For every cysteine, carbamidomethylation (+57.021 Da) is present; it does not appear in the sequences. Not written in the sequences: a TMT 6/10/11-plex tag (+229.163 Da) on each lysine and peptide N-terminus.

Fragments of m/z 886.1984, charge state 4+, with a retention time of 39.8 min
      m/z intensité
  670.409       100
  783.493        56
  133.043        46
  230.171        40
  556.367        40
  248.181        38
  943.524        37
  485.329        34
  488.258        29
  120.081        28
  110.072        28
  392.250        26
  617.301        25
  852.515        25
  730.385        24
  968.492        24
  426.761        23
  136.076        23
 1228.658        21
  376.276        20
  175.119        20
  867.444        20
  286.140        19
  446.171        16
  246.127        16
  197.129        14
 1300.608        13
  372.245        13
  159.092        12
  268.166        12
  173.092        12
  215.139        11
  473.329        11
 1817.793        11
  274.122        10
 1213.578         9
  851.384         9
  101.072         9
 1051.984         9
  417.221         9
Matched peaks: y1 175.119; y3 417.221; y4 488.258; y5 617.301; y6 730.385; y7 867.444; y8 968.492; y10 1213.578; y11 1300.608; y15^2+ 851.384; b2 372.245; b3 485.329; b4 556.367; b5 670.409; b6 783.493; b7 943.524; b10 1228.658; int TA 173.092; int IT-H2O 197.129; int IT 215.139; int LC-CO 246.127; int LC 274.122; int IGD 286.140; int CIGD 446.171; imm(Q) 101.072; imm(H) 110.072; imm(C(cam)) 133.043; cleaved tag 230.171
Best hit: AALANLCIGDVITAIDGENTSNMTHLEAQNR, 99%
Formula: C144[13C]4H246N43[15N]O52S2; Theoretical neutral mass: 3540.7504 Da; Precursor mass error: +4.0 ppm; Share of listed intensity explained: 75%; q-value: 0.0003; Source protein: PDZ and LIM domain protein 1 (PDLIM1, O00151); Residues: 39-69; Protein's organism: Homo sapiens; Measured neutral mass: 3540.764 Da

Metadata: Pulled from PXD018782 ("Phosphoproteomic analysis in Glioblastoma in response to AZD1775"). organism=Homo sapiens. Digestion protease: trypsin. The experiment used HCD for fragmentation.